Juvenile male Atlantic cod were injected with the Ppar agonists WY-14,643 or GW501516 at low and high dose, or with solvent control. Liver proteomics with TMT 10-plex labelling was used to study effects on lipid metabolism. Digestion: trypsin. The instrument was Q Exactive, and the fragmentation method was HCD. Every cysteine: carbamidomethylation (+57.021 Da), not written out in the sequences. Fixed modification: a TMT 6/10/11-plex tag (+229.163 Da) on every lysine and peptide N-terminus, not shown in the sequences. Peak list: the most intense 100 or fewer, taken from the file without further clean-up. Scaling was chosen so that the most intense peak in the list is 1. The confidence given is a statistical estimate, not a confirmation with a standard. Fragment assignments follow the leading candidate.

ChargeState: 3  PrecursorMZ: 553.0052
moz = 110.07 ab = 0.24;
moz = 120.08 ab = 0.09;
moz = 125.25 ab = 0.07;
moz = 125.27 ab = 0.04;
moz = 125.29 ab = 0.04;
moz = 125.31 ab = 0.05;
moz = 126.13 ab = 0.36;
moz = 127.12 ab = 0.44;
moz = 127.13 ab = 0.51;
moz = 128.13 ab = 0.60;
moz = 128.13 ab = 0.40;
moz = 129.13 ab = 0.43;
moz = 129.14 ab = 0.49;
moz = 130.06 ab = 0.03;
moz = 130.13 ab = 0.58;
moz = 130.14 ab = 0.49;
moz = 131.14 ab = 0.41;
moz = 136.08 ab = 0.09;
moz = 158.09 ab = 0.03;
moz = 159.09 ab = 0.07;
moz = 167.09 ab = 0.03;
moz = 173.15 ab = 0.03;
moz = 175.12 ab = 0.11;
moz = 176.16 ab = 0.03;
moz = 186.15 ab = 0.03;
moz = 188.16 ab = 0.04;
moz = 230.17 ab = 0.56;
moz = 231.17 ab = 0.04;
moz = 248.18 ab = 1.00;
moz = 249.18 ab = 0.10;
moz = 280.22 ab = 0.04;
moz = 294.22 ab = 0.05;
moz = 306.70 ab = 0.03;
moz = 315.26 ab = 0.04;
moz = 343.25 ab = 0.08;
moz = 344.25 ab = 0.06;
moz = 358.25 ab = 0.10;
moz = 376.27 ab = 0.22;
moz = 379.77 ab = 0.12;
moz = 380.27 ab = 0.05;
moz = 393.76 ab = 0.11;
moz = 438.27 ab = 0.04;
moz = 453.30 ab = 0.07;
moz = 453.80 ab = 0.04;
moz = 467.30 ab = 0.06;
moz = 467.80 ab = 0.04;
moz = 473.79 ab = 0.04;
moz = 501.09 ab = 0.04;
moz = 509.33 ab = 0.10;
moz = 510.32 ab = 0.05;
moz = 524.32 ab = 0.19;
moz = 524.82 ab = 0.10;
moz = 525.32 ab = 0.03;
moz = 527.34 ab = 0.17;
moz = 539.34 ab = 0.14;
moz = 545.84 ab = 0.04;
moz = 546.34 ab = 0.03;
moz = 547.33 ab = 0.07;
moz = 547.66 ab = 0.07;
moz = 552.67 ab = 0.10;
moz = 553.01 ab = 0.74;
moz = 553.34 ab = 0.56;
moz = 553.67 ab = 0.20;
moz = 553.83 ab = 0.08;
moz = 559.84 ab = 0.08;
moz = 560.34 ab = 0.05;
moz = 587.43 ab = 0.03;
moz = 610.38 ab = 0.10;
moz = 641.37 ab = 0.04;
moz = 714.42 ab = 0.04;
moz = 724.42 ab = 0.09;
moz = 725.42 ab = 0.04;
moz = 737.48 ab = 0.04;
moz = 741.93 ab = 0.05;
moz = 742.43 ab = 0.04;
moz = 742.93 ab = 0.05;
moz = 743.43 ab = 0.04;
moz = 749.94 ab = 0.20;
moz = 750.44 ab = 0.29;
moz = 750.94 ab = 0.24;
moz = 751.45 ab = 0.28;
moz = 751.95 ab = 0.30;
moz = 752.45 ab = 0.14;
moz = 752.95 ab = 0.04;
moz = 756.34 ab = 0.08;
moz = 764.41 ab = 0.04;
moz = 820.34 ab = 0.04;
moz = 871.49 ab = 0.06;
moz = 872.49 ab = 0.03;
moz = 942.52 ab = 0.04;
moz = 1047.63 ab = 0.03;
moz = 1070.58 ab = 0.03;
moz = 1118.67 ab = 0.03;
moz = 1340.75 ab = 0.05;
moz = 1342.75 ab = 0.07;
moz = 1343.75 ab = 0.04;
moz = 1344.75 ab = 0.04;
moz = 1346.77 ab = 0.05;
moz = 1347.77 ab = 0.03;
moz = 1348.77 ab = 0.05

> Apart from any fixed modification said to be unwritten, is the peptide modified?
Negative.

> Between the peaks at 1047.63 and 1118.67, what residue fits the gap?
The gap amounts to 71.04; the matching residue is alanine (A) at residue mass 71.04.

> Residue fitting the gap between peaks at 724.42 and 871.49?
That is a gap of 147.07, so it matches phenylalanine (F) (residue mass 147.07).

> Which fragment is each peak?
376.27 -> y1 +K, 539.34 -> y2 +Y, 610.38 -> y3 +A, 724.42 -> y4 +N, 871.49 -> y5 +F, 942.52 -> y6 +A, 1070.58 -> y7 +Q, 587.43 -> b1 +K, 294.22 -> b1^2, 358.25 -> b2^2 +Q, 393.76 -> b3^2 +A, 467.30 -> b4^2 +F, 1047.63 -> b5 +N, 524.32 -> b5^2, 1118.67 -> b6 +A, 559.84 -> b6^2, 641.37 -> b7^2 +Y, 547.33 -> precursor-NH3^3, 553.01 -> precursor^3, 120.08 -> immonium F, 136.08 -> immonium Y, 230.17 -> whole tag, 126.13 -> reporter ion, 127.12 -> reporter ion, 127.13 -> reporter ion, 128.13 -> reporter ion, 128.13 -> reporter ion, 129.13 -> reporter ion, 129.14 -> reporter ion, 130.13 -> reporter ion, 130.14 -> reporter ion, 131.14 -> reporter ion, 231.17 -> whole tag 13C, 467.80 -> b4^2 13C, 524.82 -> b5^2 13C, 525.32 -> b5^2 13C2, 547.66 -> precursor-NH3^3 13C, 553.34 -> precursor^3 13C, 553.67 -> precursor^3 13C2, 560.34 -> b6^2 13C, 725.42 -> y4 13C, 872.49 -> y5 13C

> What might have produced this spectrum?
KQAFNAYK 0.99

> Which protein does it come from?
Pre-mRNA-processing factor 40 homolog A (PRPF40A, A0A8C5B4C9), residues 362 to 369.

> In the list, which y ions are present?
y1, y2, y3, y4, y5, y6 and y7.